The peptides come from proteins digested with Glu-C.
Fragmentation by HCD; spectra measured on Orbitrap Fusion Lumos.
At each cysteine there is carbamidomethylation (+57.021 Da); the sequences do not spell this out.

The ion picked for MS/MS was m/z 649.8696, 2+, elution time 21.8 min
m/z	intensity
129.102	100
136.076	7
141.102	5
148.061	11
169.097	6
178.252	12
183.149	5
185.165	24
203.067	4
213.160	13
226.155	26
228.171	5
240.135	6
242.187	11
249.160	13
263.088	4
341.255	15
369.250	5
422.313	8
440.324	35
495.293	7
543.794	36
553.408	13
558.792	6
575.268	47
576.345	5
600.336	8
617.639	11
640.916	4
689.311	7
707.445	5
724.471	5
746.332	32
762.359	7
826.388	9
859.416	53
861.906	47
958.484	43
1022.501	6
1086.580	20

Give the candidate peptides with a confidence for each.
VLKVLGNPKSDE
Conf.: 99%

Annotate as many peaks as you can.
148.061  y1
263.088  y2
575.268  y5
689.311  y6
746.332  y7
859.416  y8
958.484  y9
1086.580  y10
543.794  y10^2
600.336  y11^2
213.160  b2
341.255  b3
440.324  b4
553.408  b5
724.471  b7
576.345  b11^2
422.313  b4-18
707.445  b7-17
185.165  a2
203.067  internal SD
226.155  internal PK
228.171  internal KV
242.187  internal LK

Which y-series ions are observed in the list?
y1, y2, y5, y6, y7, y8, y9, y10 and y11.

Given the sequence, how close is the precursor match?
The expected m/z is 649.8694, making the error +0.4 ppm.

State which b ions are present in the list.
b2, b3, b4, b5, b7 and b11.

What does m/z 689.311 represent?
The peak at m/z 689.311 comes from y6, that is, the last 6 residues (NPKSDE), charge 1+.